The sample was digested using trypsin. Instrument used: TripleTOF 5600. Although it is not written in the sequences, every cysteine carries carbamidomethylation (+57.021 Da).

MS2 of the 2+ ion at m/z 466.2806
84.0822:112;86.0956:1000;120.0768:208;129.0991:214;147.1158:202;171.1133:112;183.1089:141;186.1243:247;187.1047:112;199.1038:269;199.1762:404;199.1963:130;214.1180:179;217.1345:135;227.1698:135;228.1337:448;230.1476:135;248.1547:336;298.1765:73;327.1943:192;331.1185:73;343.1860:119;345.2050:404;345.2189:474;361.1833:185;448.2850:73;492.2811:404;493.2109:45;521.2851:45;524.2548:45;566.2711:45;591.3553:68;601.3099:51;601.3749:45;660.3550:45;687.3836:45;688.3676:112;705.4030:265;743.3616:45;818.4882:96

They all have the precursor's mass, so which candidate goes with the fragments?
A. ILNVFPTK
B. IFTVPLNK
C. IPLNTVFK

Answer: A
b and y ions with a match: 5 for A, 1 for B and 1 for C.

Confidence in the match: 99%
Fragment assignments: 86.0956 (imm L/I); 345.2189 (y(3)); 492.2811 (y(4)); 705.4030 (y(6)); 147.1158 (y(1)); 84.0822 (imm K-17); 688.3676 (y(6)-17); 818.4882 (y(7)); 591.3553 (y(5)); 687.3836 (y(6)-18)